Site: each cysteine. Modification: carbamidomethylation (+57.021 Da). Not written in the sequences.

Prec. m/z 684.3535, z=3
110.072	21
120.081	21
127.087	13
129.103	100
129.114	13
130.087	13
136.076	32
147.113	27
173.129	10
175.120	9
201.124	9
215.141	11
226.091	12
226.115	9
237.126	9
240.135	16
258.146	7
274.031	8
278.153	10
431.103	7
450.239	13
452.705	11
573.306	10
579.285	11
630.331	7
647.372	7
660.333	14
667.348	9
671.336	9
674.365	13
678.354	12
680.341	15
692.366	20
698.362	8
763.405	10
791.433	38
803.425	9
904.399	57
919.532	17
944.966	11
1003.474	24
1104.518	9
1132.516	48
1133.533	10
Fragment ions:
| m/z | ion |
|---|---|
| 129.103 | y1-H2O |
| 129.114 | imm. R |
| 130.087 | y1-NH3 |
| 147.113 | y1 |
| 173.129 | a2 |
| 201.124 | b2 |
| 240.135 | EK-H2O internal |
| 258.146 | EK internal |
| 278.153 | y2 |
| 450.239 | y4 |
| 452.705 | b8 2+ |
| 573.306 | b5 |
| 579.285 | y5 |
| 660.333 | b6 |
| 671.336 | b12-H2O 2+ |
| 674.365 | y6-H2O |
| 678.354 | prec-H2O 3+ |
| 680.341 | b12 2+ |
| 692.366 | y6 |
| 791.433 | y7 |
| 904.399 | b8 |
| 919.532 | y8 |
| 1003.474 | b9 |
| 1104.518 | a10 |
| 1132.516 | b10 |
Candidate: SIRTDSEDVEKVLEATMK
Probability correct: 99%
Lower-ranked matches: none in contention
Chemical formula: C85H147N23O33S | Monoisotopic mass: 2050.0252 Da | Error: +6.5 ppm | Measured neutral mass: 2050.039 Da | Order not shown by the fragments: S1-I2, R3-D5, E7-D8, A15-T16

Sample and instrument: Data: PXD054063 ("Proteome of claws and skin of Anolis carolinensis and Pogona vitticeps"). Species in the dataset: Anolis carolinensis and Pogona vitticeps. Tissue lysed in urea/thiourea/CHAPSO/DTT at 70 °C, homogenized, reduced, alkylated, SP3 bead cleanup, trypsin/LysC digestion, SPE; nano-LC Ultimate 3000 with Orbitrap Exploris 480 and FAIMS. The sample: material: back skin. Protein cleavage by trypsin. Tandem mass spectra were obtained on Orbitrap Exploris 480 by means of HCD fragmentation.